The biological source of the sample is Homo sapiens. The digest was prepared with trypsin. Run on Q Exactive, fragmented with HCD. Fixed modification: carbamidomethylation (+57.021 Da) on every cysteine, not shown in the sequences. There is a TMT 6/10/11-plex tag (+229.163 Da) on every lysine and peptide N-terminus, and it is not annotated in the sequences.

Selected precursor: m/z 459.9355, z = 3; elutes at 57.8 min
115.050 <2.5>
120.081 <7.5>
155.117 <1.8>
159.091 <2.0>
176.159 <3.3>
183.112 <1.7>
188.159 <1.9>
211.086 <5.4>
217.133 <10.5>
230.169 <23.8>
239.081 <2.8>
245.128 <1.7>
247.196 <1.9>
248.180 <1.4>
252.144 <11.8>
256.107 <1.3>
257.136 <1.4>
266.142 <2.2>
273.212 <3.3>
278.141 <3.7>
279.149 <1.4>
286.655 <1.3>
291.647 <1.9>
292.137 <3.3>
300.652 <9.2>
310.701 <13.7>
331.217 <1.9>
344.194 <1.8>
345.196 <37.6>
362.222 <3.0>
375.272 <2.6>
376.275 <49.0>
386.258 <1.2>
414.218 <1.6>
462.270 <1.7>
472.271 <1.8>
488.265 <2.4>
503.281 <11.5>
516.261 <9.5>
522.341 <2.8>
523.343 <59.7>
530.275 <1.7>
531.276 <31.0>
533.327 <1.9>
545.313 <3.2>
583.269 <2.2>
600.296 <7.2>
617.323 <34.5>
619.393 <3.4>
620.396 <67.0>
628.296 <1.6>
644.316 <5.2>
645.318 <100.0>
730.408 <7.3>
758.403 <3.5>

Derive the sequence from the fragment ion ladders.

The neutral mass calculated from the precursor m/z 459.9355 and charge 3+ is 1376.785 Da.

With water plus a proton (19.018) as the starting point, the y ladder from the C-terminus reads:
y1 376.275: +357.257 = K(+229.16)
y2 523.343: +147.068 = F
y3 620.396: +97.053 = P
From the final y ion to the whole peptide (MH+): 757.40 = a stretch of undetermined residues

The b-ion series, read from the N-terminus, with a start of 1.007 (one proton):
b1 345.196: +344.189 = D with the terminal +229.16
b2 531.276: +186.080 = W
b3 645.318: +114.042 = N
b4 758.403: +113.085 = L/I
Beyond the last b ion, up to the whole peptide (MH+, less water): 601.38 = a stretch of undetermined residues

This spectrum was matched to DWNIPFK, which has a computed mass of 1376.786 Da. The mass differences alone cannot distinguish L from I.

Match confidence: high, 99%
Interpreted peaks:
- 120.081: imm F
- 159.091: imm W
- 217.133: int(PF-28)
- 230.169: whole tag
- 245.128: int(PF)
- 310.701: y(3)(2+)
- 345.196: b(1)
- 376.275: y(1)
- 503.281: a(2)
- 523.343: y(2)
- 531.276: b(2)
- 617.323: a(3)
- 620.396: y(3)
- 628.296: b(3)-17
- 645.318: b(3)
- 730.408: a(4)
- 758.403: b(4)